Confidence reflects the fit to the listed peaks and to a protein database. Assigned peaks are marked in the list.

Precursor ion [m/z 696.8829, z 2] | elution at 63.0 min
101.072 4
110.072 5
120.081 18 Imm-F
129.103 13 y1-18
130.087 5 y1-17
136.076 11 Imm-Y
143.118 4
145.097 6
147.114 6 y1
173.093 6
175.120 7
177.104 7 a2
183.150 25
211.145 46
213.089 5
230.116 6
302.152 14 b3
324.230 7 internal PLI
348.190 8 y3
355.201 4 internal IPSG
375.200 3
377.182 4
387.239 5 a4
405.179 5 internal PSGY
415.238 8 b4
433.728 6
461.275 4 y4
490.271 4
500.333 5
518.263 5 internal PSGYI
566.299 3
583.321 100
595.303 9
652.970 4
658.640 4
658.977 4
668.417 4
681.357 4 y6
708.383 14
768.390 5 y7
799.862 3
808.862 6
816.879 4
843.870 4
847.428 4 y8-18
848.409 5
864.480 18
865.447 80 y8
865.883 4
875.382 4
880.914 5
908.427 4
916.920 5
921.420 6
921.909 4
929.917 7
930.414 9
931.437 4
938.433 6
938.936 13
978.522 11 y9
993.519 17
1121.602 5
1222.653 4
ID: GFPLIPSGYINSK - almost certain, 99%
PTMs: none
Calculated monoisotopic mass: 1391.7449 Da
Mass error: +4.6 ppm
Bond coverage: 8 of 12
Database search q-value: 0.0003
Protein match: MIOREX complex component 2 (COQ11, Q05892)
Residues: 167-179
Measured neutral mass: 1391.751 Da
Stretches of unproven order: G1-P3, G8-Y9, N11-S12

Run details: The biological source of the sample is Saccharomyces cerevisiae. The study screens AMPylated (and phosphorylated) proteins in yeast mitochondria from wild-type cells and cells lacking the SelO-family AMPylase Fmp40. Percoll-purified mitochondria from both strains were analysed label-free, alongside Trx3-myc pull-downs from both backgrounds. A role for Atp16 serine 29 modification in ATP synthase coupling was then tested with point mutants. Digestion: trypsin. Frag. method: HCD.